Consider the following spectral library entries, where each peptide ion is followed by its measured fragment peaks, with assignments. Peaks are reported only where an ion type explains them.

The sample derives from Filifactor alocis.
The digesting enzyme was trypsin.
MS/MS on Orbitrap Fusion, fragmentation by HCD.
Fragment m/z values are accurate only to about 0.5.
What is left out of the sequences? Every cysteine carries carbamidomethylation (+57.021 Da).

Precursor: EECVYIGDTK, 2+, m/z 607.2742
<pre>
(147.05 m/z, 9) <y1>,
(230.14 m/z, 6) <y2-H2O>,
(231.07 m/z, 23) <a2 or y2-NH3>,
(241.00 m/z, 17) <b2-H2O>,
(248.08 m/z, 50) <y2>,
(259.09 m/z, 8) <b2>,
(363.17 m/z, 5) <y3>,
(401.09 m/z, 57) <b3-H2O>,
(419.14 m/z, 12) <b3>,
(420.16 m/z, 67) <y4>,
(421.18 m/z, 8) <y4 isotope>,
(478.30 m/z, 14) <y8++>,
(533.21 m/z, 43) <y5>,
(534.15 m/z, 13) <y5 isotope>,
(663.23 m/z, 4) <b5-H2O>,
(696.29 m/z, 100) <y6>,
(697.29 m/z, 34) <y6 isotope>,
(795.31 m/z, 38) <y7>,
(796.34 m/z, 15) <y7 isotope>,
(955.38 m/z, 32) <y8>,
(956.35 m/z, 14) <y8 isotope>
</pre>
How sure: high

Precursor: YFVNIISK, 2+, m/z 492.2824
<pre>
(147.07 m/z, 10) <y1>,
(234.05 m/z, 26) <y2>,
(283.15 m/z, 100) <a2>,
(311.08 m/z, 22) <b2>,
(347.19 m/z, 24) <y3>,
(410.06 m/z, 4) <b3>,
(410.80 m/z, 9) <y7++>,
(574.31 m/z, 23) <y5>,
(575.28 m/z, 7) <y5 isotope>,
(673.35 m/z, 71) <y6>,
(674.31 m/z, 20) <y6 isotope>,
(819.36 m/z, 3) <b7-H2O>,
(820.39 m/z, 41) <y7>,
(821.51 m/z, 12) <y7 isotope>
</pre>
How sure: high

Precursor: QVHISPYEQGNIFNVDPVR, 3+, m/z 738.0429
<pre>
(157.01 m/z, 7) <y1-H2O>,
(175.05 m/z, 8) <y1>,
(183.11 m/z, 10) <b3++>,
(200.11 m/z, 21) <a2>,
(371.30 m/z, 54) <y3>,
(372.15 m/z, 8) <y3 isotope>,
(478.21 m/z, 25) <b4>,
(486.19 m/z, 16) <y4>,
(541.68 m/z, 10) <b9++>,
(547.33 m/z, 13) <b5-H2O>,
(565.27 m/z, 23) <b5>,
(566.28 m/z, 8) <b5 isotope>,
(570.54 m/z, 11) <b10++>,
(585.28 m/z, 13) <y5>,
(627.45 m/z, 8) <b11++>,
(699.31 m/z, 48) <y6>,
(700.25 m/z, 13) <y6 isotope>,
(807.35 m/z, 10) <b7-H2O>,
(825.40 m/z, 19) <b7>,
(826.49 m/z, 7) <b7 isotope>,
(846.39 m/z, 100) <y7>,
(847.45 m/z, 31) <y7 isotope>,
(936.35 m/z, 10) <b8-H2O>,
(937.40 m/z, 12) <b8-NH3>,
(954.56 m/z, 23) <b8>,
(959.41 m/z, 18) <y8>,
(960.42 m/z, 9) <y8 isotope>,
(1073.51 m/z, 8) <y9>,
(1121.53 m/z, 7) <b10-H2O>,
(1130.56 m/z, 20) <y10>,
(1131.45 m/z, 12) <y10 isotope>,
(1253.51 m/z, 6) <b11>
</pre>
How sure: high